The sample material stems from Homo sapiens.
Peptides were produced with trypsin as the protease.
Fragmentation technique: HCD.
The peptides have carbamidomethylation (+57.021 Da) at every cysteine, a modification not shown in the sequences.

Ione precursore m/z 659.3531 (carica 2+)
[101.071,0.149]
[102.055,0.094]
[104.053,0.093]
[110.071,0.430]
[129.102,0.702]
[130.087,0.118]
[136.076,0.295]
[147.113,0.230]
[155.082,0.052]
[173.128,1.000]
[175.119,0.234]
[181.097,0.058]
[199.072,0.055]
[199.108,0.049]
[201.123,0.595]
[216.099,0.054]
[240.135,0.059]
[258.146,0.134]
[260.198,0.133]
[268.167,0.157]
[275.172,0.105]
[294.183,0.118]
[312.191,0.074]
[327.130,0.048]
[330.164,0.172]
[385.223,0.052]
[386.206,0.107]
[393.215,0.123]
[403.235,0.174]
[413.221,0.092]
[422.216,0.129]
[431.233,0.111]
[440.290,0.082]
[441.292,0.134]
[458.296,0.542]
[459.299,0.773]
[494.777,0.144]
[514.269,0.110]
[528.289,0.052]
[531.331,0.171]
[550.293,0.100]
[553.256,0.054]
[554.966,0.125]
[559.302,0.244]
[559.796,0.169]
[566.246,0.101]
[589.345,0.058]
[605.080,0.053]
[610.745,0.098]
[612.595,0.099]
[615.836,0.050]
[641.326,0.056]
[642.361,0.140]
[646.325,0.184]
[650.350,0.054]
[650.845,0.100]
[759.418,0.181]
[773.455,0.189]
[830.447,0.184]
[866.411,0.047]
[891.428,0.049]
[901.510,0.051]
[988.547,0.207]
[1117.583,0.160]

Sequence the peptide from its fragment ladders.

Neutral precursor mass: 1316.692 Da, from m/z 659.3531 at charge 2+.

Beginning at water plus a proton (19.018), read the y ions from the C-terminus:
y1 147.113: +128.095 = K
y2 275.172: +128.059 = Q
y3 403.235: +128.063 = Q
y4 531.331: +128.096 = K
y6 773.455: +242.124 = a gap (could be E + L/I, or K + N, in either order)
y7 901.510: +128.055 = Q
y8 988.547: +87.037 = S
y9 1117.583: +129.036 = E
MH+ minus the last y ion: 200.12 = a gap (could be L/I + S, or T + V, in either order)

Stepping through the b ions from the N-terminus, beginning from a proton (1.007):
b2 201.123: +200.116 = a gap (could be L/I + S, or T + V, in either order)
b3 330.164: +129.041 = E

These steps get as far as [200.116]ESQ[242.124]KQQK, leaving the gaps open.

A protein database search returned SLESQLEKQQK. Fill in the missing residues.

- SL: calculated 200.116, observed 200.116
- LE: calculated 242.127, observed 242.124
Calculated mass 1316.694 Da; observed 1316.692 Da.

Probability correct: 99%
Peak identities: {"imm Q": 101.071, "imm E": 102.055, "y1-H2O": 129.102, "y1-NH3": 130.087, "y1": 147.113, "a2": 173.128, "b2": 201.123, "y2-NH3": 258.146, "y2": 275.172, "b3": 330.164, "y3-H2O": 385.223, "y3-NH3": 386.206, "y3": 403.235, "y8^2": 494.777, "y4": 531.331, "y9-H2O^2": 550.293, "y9^2": 559.302, "y10^2": 615.836, "b6-NH3": 641.326, "y5-H2O": 642.361, "precursor-H2O^2": 650.350, "precursor-NH3^2": 650.845, "y6": 773.455, "y7": 901.510, "y8": 988.547, "y9": 1117.583}